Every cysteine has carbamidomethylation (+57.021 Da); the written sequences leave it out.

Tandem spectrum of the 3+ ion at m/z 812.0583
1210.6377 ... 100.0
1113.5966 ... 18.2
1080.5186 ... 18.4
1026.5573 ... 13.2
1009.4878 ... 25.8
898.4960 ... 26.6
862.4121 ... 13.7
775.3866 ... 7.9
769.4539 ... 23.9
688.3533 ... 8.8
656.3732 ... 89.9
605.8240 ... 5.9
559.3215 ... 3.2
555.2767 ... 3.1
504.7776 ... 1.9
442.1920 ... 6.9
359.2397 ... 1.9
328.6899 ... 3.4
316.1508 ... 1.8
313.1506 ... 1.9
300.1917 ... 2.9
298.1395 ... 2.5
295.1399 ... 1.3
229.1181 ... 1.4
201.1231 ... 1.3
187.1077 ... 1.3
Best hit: VESVSSEETFEPSQELPAEALR - high
Formula: C104H164N26O41
Theoretical neutral mass: 2433.1547 Da
Explained intensity: 80%
Bonds covered: 10 of 21
Source protein: Glycogenin-2 (GYG2, O15488)
Protein positions: 418-439
Species: Homo sapiens
Measured neutral mass: 2433.153 Da
Order not fixed by the main ion series: V1-E2, V4-E11, A18-E19, A20-R22
Fragment annotation:
1210.6377 ... 100.0 y11
1113.5966 ... 18.2 y10
1080.5186 ... 18.4 n/a
1026.5573 ... 13.2 y9
1009.4878 ... 25.8 n/a
898.4960 ... 26.6 y8
862.4121 ... 13.7 n/a
775.3866 ... 7.9 n/a
769.4539 ... 23.9 y7
688.3533 ... 8.8 n/a
656.3732 ... 89.9 y6
605.8240 ... 5.9 y11^2
559.3215 ... 3.2 y5
555.2767 ... 3.1 PSQEL internal
504.7776 ... 1.9 y9-H2O^2
442.1920 ... 6.9 EPSQ internal
359.2397 ... 1.9 y3
328.6899 ... 3.4 y6^2
316.1508 ... 1.8 b3
313.1506 ... 1.9 PSQ internal
300.1917 ... 2.9 n/a
298.1395 ... 2.5 b3-H2O
295.1399 ... 1.3 PSQ-H2O internal
229.1181 ... 1.4 b2
201.1231 ... 1.3 a2
187.1077 ... 1.3 SV internal

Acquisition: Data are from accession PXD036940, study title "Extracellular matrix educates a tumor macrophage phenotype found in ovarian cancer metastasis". The sample was obtained from Homo sapiens. Experimental condition: clinical group: ovarian cancer metastasis; extract: ECM enrichment, urea solubilization, trypsin digest. Enzyme: trypsin. Instrument = Q Exactive.